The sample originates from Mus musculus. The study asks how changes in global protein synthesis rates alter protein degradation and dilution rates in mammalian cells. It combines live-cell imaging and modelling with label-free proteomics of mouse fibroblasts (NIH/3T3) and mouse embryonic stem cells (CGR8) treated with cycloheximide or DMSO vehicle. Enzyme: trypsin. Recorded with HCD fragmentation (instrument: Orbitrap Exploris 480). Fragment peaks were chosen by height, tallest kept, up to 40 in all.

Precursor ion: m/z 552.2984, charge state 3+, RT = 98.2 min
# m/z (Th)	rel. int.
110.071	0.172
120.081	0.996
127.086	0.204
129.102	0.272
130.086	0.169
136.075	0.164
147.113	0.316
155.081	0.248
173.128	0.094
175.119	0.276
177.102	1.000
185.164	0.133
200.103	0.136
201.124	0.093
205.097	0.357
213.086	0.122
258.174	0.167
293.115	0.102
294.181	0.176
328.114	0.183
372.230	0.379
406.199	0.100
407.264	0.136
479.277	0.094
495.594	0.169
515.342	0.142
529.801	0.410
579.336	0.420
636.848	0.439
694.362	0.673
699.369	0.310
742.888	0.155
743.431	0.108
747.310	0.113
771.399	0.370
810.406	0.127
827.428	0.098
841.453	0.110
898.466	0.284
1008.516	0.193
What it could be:
- LGPDDVTVDIDAIRR: confident, 99%
PTMs: none
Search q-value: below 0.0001
From protein: Ubiquitin-protein ligase E3A (Ube3a, O08759)
Location: 222-236
Species: Mus musculus
Assigned peaks:
175.119  y1
258.174  y4^2+
328.114  internal-PDD
372.230  y6^2+
479.277  y8^2+
495.594  y13^3+
515.342  y4
529.801  y9^2+
579.336  y10^2+
636.848  y11^2+
694.362  y12^2+
742.888  y13^2+
771.399  y14^2+
841.453  y7-NH3